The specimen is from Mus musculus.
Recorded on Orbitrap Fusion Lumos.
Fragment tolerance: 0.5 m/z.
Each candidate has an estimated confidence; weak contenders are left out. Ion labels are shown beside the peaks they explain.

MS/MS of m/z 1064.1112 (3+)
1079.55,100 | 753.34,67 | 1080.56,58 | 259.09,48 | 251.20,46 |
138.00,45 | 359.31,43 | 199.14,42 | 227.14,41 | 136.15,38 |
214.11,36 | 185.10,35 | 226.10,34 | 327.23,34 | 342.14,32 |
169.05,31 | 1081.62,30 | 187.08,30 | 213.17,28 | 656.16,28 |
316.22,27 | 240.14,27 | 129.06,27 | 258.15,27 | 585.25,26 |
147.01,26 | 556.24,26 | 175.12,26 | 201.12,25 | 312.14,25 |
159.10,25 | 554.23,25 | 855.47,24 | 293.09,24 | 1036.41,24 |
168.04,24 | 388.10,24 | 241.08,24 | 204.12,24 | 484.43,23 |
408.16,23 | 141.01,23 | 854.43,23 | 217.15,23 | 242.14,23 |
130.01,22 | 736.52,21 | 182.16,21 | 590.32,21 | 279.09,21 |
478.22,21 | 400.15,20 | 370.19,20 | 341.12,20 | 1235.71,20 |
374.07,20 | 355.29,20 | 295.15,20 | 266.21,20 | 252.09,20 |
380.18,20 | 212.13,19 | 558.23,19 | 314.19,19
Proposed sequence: unassigned